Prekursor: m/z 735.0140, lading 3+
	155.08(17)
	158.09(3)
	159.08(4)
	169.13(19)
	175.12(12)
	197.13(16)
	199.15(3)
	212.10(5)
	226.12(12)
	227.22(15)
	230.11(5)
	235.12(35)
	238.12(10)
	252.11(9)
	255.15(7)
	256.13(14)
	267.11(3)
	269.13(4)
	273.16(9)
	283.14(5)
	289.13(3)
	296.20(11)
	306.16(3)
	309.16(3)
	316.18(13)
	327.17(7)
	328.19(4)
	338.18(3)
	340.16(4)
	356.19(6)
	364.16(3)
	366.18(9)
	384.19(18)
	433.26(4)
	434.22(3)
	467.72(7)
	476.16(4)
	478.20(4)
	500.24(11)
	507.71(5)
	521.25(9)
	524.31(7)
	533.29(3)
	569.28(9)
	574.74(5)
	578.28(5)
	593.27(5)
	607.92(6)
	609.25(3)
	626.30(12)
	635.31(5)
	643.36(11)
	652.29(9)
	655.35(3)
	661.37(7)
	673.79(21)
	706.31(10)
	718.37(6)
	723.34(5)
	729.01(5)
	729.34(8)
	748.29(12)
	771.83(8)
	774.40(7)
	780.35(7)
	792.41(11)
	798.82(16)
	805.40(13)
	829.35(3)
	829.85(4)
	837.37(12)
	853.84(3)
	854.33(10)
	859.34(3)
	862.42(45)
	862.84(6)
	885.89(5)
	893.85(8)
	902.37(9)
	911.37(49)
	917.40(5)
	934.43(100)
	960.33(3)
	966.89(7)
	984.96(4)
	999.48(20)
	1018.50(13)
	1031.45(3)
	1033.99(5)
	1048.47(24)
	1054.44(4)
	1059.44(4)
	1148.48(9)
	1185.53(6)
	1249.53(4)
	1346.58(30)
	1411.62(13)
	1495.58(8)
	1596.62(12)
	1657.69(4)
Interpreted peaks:
175.12 y1 +R
306.16 y2 +M
521.25 y5 +GGT
652.29 y6 +M
780.35 y7 +Q
837.37 y8 +G
934.43 y9 +P
467.72 y9++
1048.47 y10 +N
1185.53 y11 +H
593.27 y11++
1411.62 y13 +PE
706.31 y13++
771.83 y14++ +M
1657.69 y15 +D
829.35 y15++
885.89 y16++ +I
984.96 y18++ +VV
235.12 b2 +HP
433.26 b4 +VV
661.37 b6 +ID
792.41 b7 +M
1018.50 b9 +PE
578.28 b10++ +H
635.31 b11++ +N
158.09 y1-NH3
289.13 y2-NH3
917.40 y9-NH3
1031.45 y10-NH3
316.18 b3-H2O
643.36 b6-H2O
774.40 b7-H2O
569.28 b10-H2O++
626.30 b11-H2O++
729.01 precursor-H2O+++
729.34 precursor-NH3+++
155.08 internal-PG
159.08 internal-GT
169.13 internal-PV-CO
197.13 internal-PV
199.15 internal-VV
212.10 internal-NP
252.11 internal-HN
267.11 internal-EH
269.13 internal-NPG
283.14 internal-PGQ
296.20 internal-PVV
328.19 internal-VID
364.16 internal-PEH
478.20 internal-PEHN
524.31 internal-PVVID
655.35 internal-PVVIDM
829.85 y15++ 13C
Candidate: HPVVIDMPEHNPGQMGGTMR
Certainty: firm, 99%
Molecular formula: C92H147N29O28S3; Calculated monoisotopic mass: 2202.0132 Da; Precursor mass error: +3.1 ppm; Matched intensity: 52%; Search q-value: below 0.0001; Neutral mass: 2202.020 Da

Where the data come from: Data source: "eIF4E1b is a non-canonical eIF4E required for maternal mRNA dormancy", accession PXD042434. The sample was taken from Danio rerio. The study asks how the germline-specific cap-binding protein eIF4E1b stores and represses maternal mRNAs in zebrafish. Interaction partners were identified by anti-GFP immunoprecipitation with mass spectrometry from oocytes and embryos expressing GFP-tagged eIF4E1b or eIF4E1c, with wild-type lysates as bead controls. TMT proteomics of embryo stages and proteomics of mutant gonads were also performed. The digestion used trypsin. Acquired with HCD fragmentation.